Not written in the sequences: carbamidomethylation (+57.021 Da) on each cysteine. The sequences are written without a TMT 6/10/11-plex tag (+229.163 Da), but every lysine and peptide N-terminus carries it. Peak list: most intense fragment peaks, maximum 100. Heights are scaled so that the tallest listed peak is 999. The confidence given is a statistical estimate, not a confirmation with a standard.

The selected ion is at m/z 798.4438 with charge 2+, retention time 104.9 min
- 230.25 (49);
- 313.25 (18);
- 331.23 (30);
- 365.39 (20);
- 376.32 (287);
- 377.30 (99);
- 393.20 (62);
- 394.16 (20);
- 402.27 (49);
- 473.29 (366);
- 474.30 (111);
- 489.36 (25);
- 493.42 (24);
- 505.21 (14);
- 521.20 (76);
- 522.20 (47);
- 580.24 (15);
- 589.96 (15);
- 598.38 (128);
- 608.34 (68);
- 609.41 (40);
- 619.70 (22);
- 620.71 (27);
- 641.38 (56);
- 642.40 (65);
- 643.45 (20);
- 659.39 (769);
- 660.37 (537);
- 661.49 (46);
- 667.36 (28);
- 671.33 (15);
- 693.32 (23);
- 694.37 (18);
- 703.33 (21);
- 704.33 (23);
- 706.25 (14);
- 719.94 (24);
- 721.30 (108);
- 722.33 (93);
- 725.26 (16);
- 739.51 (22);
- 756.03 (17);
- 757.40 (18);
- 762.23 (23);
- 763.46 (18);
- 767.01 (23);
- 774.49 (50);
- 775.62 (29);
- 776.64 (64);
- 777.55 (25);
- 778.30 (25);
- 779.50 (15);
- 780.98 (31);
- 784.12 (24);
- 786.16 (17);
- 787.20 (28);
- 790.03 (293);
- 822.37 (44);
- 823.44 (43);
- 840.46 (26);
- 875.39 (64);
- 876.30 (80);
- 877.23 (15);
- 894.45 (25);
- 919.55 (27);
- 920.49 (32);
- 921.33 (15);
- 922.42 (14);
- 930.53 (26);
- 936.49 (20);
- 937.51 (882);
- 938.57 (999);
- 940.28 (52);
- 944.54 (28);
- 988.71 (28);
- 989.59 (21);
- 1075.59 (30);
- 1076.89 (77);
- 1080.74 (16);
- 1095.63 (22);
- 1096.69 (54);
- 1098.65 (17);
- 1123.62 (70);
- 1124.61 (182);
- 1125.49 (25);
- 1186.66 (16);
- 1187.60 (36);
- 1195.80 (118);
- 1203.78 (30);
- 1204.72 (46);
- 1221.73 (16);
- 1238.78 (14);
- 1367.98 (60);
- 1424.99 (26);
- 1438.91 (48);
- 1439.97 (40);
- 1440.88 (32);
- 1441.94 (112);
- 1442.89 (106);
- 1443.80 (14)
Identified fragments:
ion	m/z
y1	376.32
y1 isotope	377.30
b1	393.20
b1 isotope	394.16
y2	473.29
y2 isotope	474.30
a2	493.42
b2	521.20
b3	608.34
y3-H2O	641.38
y3-NH3	642.40
y3-NH3 isotope	643.45
y3	659.39
b4-H2O	703.33
b4-NH3	704.33
b4	721.30
y4	774.49
y4 isotope	775.62
b5	822.37
y5	875.39
b6-H2O	919.55
b6-NH3	920.49
b6-NH3 isotope	921.33
b6	937.51
y7	1075.59
b7	1123.62
Peptide matches:
  YQSLTDWPK, probability 0.99
Modified residues: only the fixed ones
Molecular formula: C69[13C]8H116N14[15N]2O20
Calculated mass: 1594.8761 Da
Mass error: -1.9 ppm
Intensity explained: 43%
Backbone bonds with an ion: 8 of 8
Protein's organism: Paratrimastix pyriformis
Neutral mass: 1594.873 Da

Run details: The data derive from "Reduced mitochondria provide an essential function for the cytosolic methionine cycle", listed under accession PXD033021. Origin (species): Paratrimastix pyriformis. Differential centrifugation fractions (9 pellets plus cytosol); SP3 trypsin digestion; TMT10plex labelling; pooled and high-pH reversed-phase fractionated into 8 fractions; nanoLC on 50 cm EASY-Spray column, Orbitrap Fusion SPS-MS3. The sample: material: cells; tmt channels: differential centrifugation subcellular fractions (LOPIT). Proteins were proteolysed with trypsin. Instrument used: Orbitrap Fusion. Fragmentation used: CID. Fragment tolerance: 0.5 m/z.